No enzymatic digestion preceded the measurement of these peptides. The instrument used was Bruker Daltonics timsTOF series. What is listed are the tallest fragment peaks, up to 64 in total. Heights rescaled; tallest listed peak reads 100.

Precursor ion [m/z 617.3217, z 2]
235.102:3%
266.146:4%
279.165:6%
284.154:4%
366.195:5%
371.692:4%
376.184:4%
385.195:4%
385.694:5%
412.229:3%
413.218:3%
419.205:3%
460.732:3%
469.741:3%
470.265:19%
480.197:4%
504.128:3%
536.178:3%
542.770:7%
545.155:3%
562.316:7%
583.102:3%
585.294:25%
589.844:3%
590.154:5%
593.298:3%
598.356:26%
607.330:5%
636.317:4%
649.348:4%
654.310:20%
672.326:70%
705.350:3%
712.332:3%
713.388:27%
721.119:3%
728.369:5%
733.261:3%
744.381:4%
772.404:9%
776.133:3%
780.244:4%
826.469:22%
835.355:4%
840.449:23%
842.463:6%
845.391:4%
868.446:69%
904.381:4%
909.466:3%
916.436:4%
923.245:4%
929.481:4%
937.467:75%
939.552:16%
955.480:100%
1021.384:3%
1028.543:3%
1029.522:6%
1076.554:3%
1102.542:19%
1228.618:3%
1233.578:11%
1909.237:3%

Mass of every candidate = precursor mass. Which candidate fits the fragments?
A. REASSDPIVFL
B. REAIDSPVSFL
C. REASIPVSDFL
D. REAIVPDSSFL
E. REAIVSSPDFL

B, i.e. REAIDSPVSFL. Matched b and y ion counts: 3 for A, 11 for B, 4 for C, 6 for D and 5 for E.

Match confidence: secure
Peaks accounted for:
235.102 internal-SF
266.146 internal-SPV-H2O
279.165 y2
284.154 internal-SPV
366.195 y3
376.184 b7-H2O^2
385.195 b7^2
470.265 b4
542.770 b10-H2O^2
562.316 y5
585.294 b5
649.348 y6
654.310 b6-H2O
672.326 b6
840.449 a8
868.446 b8
937.467 b9-H2O
955.480 b9
1102.542 b10